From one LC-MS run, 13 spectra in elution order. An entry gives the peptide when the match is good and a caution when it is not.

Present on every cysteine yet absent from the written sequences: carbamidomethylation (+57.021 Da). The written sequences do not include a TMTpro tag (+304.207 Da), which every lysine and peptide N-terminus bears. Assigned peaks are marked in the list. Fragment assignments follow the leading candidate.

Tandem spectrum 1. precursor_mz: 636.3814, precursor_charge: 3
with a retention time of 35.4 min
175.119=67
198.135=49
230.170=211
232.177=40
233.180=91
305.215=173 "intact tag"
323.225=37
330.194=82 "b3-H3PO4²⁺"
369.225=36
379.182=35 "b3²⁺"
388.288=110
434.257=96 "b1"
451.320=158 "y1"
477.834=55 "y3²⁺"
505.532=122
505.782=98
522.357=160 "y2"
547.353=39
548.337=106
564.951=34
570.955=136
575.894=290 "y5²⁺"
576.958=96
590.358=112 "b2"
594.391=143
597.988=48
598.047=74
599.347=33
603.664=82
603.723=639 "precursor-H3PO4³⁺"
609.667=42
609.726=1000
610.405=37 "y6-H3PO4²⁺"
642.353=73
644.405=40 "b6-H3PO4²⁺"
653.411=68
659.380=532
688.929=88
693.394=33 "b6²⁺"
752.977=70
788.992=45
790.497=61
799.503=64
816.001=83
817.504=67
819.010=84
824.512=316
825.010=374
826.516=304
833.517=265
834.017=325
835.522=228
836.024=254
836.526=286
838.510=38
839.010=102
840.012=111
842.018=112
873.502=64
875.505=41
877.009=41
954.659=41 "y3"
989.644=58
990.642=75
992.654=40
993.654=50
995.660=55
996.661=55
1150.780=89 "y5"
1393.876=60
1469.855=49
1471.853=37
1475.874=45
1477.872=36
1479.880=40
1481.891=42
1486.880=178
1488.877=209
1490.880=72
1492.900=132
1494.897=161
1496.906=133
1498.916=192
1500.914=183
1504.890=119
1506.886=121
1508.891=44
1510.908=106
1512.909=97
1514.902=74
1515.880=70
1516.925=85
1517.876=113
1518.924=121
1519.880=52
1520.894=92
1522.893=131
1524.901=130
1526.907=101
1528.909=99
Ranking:
1) ERS[Phospho]PVKAK - confident
Mass error: +0.0 ppm; Matched intensity: 17%; Stretches of unproven order: P4-V5

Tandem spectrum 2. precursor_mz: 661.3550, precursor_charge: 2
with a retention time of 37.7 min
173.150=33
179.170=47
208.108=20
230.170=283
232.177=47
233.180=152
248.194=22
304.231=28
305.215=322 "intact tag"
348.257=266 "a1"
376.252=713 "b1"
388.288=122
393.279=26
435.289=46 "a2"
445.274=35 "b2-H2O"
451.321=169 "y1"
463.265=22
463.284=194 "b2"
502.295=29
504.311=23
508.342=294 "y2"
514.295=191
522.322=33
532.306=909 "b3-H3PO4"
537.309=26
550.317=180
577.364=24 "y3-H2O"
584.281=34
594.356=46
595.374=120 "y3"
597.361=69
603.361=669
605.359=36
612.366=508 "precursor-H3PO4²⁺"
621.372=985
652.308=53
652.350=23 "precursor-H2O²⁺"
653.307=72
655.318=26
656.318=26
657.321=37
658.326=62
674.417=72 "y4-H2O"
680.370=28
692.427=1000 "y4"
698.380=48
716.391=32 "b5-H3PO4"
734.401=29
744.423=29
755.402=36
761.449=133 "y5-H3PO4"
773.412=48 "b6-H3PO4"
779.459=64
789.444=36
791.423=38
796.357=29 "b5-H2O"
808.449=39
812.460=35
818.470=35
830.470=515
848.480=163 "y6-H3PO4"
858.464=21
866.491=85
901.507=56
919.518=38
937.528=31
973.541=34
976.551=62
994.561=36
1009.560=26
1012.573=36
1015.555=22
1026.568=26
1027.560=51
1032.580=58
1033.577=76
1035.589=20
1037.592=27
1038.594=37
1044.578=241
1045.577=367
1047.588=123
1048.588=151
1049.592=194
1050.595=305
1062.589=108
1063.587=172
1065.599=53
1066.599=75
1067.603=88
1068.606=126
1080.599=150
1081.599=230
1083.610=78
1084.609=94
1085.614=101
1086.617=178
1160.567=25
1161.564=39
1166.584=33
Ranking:
1) ASS[Phospho]PSGK - confident
Mass error: +1.4 ppm; Matched intensity: 39%; Stretches of unproven order: none

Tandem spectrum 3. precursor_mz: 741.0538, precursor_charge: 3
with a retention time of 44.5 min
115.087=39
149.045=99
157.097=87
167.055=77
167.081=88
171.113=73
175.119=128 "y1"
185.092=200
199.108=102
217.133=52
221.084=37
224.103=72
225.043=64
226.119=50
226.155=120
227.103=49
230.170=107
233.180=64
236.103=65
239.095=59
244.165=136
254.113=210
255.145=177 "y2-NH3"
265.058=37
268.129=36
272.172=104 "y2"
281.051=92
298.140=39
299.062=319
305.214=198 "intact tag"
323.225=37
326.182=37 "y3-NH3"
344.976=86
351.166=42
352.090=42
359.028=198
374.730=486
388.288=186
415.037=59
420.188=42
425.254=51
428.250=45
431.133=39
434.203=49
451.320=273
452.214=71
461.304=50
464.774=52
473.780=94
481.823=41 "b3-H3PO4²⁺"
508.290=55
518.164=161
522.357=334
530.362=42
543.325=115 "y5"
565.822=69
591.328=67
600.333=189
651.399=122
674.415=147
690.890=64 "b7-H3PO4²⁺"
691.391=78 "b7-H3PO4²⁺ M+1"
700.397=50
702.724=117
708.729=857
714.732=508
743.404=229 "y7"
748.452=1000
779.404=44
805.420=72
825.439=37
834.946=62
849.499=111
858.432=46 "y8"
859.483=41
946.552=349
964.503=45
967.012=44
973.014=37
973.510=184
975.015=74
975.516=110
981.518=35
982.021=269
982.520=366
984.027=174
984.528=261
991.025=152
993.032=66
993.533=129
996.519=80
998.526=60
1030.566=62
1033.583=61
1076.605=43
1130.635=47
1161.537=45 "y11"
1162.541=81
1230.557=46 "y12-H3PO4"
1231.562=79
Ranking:
1) KRS[Phospho]SSEDAESLAPR - fairly confident
Mass error: -0.0 ppm; Matched intensity: 10%; Stretches of unproven order: K1-S3, S4-E6, A8-E9, S10-A12

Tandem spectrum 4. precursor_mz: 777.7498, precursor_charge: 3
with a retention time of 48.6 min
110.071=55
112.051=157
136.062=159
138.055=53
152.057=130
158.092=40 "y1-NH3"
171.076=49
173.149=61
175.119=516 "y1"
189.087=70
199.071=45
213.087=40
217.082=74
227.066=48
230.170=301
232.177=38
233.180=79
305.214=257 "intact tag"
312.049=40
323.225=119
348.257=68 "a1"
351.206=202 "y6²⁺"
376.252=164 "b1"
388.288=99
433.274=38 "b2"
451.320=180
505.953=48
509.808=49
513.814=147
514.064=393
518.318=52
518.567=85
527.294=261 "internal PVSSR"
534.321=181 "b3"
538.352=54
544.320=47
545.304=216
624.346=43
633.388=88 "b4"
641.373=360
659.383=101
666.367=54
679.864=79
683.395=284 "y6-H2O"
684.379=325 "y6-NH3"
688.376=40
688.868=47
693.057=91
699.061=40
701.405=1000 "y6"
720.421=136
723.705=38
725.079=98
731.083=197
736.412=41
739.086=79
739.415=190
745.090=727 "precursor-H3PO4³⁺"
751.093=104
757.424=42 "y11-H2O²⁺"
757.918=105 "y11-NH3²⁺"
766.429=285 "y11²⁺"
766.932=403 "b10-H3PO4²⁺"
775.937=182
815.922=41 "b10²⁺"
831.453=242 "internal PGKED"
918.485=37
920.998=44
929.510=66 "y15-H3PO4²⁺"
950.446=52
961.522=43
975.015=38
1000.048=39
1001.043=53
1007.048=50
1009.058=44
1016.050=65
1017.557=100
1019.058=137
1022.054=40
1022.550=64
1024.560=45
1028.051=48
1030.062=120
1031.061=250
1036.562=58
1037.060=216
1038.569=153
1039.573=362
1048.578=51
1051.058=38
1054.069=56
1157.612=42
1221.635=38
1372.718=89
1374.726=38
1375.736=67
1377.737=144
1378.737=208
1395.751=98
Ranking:
1) AGTVS[Phospho]PGKEDPVSSRR - fairly confident
Mass error: +1.5 ppm; Matched intensity: 41%; Stretches of unproven order: P6-D10, P11-R15

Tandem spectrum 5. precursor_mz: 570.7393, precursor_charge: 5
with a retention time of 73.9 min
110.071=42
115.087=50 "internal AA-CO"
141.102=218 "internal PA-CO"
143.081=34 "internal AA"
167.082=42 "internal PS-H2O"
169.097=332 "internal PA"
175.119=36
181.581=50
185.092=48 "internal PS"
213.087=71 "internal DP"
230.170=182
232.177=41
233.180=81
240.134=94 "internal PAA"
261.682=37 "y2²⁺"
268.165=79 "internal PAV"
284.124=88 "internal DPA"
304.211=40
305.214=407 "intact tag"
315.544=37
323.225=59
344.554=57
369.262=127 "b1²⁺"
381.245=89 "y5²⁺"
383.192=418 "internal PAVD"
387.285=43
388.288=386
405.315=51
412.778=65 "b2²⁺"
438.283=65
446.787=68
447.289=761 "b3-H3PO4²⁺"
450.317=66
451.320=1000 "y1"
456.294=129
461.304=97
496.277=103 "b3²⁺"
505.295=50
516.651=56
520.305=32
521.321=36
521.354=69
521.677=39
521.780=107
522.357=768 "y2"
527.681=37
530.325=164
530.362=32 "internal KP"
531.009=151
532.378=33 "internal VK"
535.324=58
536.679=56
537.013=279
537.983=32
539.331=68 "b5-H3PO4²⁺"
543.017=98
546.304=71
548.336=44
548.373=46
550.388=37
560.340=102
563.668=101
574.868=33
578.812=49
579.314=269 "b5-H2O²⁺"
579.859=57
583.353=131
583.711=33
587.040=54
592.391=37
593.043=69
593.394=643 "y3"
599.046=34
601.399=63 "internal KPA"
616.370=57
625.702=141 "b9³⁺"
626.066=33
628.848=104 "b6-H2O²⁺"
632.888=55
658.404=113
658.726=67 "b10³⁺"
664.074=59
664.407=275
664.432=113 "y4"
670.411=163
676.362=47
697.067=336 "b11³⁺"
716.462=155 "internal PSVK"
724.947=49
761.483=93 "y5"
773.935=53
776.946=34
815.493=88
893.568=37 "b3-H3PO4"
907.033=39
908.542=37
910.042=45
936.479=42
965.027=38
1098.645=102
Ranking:
1) KSS[Phospho]PSVKPAVDPAAAK - fairly confident
Mass error: +1.1 ppm; Matched intensity: 58%; Stretches of unproven order: P4-A9

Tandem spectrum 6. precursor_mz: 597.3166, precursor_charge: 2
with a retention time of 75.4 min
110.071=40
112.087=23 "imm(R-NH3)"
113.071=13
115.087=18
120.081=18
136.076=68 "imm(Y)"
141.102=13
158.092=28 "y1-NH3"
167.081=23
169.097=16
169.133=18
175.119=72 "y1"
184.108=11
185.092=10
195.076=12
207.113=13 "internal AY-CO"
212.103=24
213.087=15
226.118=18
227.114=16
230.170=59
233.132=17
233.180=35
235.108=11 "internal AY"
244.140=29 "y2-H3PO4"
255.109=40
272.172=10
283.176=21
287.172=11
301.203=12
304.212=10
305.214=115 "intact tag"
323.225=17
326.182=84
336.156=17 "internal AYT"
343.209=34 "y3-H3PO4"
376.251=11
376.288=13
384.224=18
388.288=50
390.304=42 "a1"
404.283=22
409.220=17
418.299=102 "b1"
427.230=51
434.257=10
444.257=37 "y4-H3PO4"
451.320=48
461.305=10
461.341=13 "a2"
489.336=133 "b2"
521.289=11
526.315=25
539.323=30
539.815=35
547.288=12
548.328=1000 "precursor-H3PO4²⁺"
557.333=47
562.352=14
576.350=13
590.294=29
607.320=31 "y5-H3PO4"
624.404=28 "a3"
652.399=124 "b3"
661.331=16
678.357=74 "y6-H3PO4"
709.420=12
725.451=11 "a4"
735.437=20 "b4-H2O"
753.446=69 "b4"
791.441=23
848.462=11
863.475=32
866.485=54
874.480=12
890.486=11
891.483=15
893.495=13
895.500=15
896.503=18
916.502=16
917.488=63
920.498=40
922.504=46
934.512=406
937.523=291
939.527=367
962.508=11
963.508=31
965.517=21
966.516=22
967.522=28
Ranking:
1) LAYTVS[Phospho]R - confident
Mass error: +0.7 ppm; Matched intensity: 44%; Stretches of unproven order: V5-S6

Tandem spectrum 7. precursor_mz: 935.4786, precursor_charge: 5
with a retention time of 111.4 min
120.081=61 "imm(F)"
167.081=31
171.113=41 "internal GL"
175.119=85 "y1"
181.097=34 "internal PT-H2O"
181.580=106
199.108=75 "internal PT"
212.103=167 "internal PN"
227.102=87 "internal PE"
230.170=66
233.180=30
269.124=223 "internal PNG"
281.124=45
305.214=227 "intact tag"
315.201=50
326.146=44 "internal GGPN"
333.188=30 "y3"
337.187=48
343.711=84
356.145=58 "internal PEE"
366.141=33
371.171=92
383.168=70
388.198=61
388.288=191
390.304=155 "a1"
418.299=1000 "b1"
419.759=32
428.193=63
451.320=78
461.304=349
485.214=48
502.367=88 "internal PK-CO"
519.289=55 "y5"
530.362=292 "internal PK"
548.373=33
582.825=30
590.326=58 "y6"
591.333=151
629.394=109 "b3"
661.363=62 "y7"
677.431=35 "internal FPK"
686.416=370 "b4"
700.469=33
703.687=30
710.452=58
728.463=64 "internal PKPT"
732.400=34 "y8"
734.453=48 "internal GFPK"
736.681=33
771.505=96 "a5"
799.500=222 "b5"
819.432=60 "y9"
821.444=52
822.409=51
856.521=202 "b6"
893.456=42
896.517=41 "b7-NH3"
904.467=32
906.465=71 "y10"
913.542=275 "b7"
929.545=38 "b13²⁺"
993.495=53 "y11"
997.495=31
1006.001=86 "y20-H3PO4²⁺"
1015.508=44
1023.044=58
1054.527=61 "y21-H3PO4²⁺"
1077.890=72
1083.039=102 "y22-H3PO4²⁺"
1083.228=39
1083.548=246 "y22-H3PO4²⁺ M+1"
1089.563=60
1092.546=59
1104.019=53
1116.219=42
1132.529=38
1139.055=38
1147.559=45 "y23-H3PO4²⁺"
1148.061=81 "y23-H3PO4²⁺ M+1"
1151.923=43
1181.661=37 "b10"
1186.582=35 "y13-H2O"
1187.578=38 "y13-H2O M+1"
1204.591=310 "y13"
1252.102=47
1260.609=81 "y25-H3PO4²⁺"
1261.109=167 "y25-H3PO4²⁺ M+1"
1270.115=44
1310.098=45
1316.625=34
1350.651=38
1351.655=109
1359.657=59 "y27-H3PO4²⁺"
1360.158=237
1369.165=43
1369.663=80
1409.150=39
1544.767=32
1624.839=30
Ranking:
1) LPNGLGGPNGFPKPTPEEGPPELNRQS[Phospho]PNSSSAAASVASR - confident
Mass error: +0.7 ppm; Matched intensity: 64%; Stretches of unproven order: P2-N3, P8-G10, F11-K13, P14-S27, P28-N29, S36-V37, A38-S39

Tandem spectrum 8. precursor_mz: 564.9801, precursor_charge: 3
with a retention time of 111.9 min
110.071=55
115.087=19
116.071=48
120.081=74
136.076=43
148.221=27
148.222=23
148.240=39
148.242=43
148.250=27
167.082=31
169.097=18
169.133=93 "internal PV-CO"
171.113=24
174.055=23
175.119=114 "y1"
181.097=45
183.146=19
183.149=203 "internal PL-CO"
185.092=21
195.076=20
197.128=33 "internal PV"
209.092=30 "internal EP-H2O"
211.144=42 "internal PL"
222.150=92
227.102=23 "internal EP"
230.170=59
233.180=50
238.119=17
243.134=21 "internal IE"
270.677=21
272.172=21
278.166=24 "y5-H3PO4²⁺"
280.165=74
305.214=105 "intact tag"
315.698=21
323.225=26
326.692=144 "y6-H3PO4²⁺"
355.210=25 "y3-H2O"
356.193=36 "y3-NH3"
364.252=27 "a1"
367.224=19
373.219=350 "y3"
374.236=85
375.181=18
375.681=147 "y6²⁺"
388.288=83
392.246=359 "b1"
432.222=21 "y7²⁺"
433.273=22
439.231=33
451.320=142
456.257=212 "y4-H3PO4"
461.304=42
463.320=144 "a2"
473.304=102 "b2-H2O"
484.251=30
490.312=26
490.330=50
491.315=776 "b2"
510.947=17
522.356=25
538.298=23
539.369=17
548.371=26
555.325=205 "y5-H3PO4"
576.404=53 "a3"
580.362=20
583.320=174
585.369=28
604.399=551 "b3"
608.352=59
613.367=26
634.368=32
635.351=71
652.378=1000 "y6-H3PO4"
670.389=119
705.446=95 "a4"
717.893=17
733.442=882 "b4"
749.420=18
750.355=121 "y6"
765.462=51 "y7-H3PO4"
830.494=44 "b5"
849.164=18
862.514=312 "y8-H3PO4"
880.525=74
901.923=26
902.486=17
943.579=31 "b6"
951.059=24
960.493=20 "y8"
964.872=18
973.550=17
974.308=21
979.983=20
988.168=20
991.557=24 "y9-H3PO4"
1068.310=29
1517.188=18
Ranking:
1) SVIEPLPVT[Phospho]PTR - confident
Mass error: +0.1 ppm; Matched intensity: 72%; Stretches of unproven order: P7-T9, P10-T11

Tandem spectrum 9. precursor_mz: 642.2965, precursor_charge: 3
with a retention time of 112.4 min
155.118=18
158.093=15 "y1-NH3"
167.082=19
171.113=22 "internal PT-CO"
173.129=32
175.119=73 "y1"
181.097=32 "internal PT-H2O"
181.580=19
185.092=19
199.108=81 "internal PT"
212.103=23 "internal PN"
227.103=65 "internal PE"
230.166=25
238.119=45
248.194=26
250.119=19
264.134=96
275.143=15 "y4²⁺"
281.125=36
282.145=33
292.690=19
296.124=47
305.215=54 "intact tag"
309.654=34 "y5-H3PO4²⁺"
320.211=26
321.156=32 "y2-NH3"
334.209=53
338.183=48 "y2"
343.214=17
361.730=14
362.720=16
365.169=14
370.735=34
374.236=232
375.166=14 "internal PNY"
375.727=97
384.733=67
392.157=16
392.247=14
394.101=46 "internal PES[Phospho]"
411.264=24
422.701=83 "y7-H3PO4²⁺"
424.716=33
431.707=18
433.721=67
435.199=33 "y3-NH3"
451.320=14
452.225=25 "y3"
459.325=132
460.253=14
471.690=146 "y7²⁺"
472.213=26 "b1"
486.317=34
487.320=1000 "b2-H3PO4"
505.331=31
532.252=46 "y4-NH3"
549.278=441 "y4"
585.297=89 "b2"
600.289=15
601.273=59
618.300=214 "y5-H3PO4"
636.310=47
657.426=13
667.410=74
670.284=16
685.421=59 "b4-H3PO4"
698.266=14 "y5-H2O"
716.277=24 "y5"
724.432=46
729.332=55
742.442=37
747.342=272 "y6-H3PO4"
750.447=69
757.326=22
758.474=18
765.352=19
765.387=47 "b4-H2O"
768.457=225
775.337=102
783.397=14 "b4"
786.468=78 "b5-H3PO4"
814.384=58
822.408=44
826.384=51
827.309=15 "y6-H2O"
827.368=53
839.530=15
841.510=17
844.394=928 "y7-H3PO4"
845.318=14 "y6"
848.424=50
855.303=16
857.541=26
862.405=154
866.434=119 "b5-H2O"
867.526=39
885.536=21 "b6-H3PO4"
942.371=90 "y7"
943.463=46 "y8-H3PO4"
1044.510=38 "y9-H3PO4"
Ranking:
1) S[Phospho]LPTTVPES[Phospho]PNYR - confident
Mass error: -1.5 ppm; Matched intensity: 62%; Stretches of unproven order: P3-T4, T5-V6

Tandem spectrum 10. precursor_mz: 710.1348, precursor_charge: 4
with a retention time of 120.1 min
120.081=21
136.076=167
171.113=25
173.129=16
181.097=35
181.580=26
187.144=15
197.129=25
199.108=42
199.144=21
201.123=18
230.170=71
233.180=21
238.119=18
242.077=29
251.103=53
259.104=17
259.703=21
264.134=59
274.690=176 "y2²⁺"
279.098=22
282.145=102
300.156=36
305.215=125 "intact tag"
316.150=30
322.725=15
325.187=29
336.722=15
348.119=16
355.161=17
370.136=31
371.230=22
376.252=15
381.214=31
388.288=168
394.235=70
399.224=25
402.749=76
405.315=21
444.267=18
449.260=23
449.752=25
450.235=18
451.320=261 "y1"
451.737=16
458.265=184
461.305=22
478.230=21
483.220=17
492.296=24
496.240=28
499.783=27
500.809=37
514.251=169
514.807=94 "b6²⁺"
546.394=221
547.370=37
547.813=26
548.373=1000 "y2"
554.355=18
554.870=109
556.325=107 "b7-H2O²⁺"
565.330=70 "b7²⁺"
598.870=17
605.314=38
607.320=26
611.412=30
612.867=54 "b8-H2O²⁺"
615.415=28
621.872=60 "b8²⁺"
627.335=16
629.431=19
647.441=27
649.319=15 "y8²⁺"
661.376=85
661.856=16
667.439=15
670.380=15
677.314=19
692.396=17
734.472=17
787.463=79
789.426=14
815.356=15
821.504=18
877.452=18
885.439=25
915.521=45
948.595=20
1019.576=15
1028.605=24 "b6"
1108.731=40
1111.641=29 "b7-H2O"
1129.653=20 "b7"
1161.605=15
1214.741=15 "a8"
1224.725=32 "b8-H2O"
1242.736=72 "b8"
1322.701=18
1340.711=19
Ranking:
1) EDLLPRTLGQLQPDELS[Phospho]PK - fairly confident
Mass error: -4.6 ppm; Matched intensity: 40%; Stretches of unproven order: E1-R6, G9-L11, Q12-S17

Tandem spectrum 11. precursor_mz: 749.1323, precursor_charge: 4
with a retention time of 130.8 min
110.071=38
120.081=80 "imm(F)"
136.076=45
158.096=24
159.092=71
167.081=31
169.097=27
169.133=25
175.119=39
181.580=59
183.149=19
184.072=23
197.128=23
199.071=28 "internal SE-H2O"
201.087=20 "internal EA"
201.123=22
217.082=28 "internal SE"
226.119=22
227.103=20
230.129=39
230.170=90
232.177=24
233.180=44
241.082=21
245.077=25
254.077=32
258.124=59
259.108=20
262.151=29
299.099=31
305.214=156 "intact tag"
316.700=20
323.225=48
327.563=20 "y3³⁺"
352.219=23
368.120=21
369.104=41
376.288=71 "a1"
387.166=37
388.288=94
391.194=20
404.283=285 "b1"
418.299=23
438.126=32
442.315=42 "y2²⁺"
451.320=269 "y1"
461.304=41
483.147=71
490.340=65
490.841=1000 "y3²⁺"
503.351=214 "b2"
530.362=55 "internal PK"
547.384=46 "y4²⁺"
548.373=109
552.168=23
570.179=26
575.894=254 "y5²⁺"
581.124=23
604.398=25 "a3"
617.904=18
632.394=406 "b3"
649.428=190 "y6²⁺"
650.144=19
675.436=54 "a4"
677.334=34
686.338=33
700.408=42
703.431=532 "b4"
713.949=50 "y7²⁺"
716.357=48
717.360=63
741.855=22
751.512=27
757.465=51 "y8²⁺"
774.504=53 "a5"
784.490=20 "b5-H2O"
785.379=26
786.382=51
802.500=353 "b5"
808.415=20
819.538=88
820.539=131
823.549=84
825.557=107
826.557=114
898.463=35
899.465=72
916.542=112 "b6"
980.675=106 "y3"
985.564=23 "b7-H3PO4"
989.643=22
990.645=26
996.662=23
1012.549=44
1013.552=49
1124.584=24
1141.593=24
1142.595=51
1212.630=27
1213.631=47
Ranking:
1) VVEAVNS[Phospho]DS[Phospho]DSEFGIPKK - fairly confident
2) VVEAVNS[Phospho]DSDS[Phospho]EFGIPKK - doubtful
3) VVEAVNSDS[Phospho]DS[Phospho]EFGIPKK - doubtful
The peaks do not settle the modification site.
Mass error: -0.5 ppm; Matched intensity: 60%; Stretches of unproven order: S7-D10

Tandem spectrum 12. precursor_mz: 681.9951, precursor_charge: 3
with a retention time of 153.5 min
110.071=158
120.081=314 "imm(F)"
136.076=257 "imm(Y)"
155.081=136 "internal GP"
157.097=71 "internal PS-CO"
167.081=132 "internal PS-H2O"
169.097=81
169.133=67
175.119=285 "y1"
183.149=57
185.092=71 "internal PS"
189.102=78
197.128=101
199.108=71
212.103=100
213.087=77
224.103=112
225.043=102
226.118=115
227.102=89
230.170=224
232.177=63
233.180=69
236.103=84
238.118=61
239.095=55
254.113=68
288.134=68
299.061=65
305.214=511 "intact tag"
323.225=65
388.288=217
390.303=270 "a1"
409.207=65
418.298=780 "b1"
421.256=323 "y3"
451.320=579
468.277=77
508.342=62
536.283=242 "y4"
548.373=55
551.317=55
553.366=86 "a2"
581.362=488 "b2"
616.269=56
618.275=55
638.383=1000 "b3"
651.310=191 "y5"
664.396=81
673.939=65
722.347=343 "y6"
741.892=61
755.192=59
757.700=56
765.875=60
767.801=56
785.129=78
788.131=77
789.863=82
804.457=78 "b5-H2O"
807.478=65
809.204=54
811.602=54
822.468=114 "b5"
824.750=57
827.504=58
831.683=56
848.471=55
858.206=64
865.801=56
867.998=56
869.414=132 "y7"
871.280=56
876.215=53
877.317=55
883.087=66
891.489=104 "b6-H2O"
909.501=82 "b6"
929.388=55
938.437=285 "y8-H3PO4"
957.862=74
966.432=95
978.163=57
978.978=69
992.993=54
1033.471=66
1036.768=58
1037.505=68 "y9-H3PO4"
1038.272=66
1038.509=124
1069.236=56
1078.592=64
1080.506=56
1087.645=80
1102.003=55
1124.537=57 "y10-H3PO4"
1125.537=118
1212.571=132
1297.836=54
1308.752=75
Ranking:
1) LYGPSSVS[Phospho]FADDFVR - confident
Mass error: -2.0 ppm; Matched intensity: 51%; Stretches of unproven order: P4-S5, V7-S8, F13-V14

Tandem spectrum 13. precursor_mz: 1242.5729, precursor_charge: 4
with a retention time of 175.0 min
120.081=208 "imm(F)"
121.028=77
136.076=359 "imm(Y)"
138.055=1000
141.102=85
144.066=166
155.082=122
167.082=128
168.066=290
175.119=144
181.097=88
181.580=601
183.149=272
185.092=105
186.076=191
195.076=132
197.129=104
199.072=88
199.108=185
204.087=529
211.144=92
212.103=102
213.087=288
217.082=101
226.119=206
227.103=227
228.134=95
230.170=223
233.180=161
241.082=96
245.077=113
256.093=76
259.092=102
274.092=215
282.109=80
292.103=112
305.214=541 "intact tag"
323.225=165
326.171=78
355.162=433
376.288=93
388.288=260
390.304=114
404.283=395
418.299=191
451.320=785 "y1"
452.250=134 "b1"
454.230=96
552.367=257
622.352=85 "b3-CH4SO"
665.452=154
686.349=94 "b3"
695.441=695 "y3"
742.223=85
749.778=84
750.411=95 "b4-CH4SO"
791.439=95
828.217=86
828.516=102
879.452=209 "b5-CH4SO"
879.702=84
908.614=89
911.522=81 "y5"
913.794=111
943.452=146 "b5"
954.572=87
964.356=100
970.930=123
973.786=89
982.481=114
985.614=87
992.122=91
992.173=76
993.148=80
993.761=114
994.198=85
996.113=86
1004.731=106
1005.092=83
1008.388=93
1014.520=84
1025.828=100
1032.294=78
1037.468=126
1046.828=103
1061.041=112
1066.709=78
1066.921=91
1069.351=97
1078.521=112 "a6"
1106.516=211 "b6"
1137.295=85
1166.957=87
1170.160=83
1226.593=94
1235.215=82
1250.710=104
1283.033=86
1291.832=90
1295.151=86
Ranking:
1) M[Oxidation]AYQEYPNS[Phospho]QNWPEDTNFCFQPEQVVDPIQTDPFK - doubtful
2) M[Oxidation]AYQEYPNSQNWPEDTNFCFQPEQVVDPIQT[Phospho]DPFK - doubtful
3) M[Oxidation]AYQEYPNSQNWPEDT[Phospho]NFCFQPEQVVDPIQTDPFK - doubtful
The peaks do not settle the modification site.

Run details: Taxonomy: Homo sapiens. Experimental condition: material: cortical organoids. The enzyme used for digestion was trypsin. Instrument and fragmentation method: Orbitrap Fusion Lumos, HCD.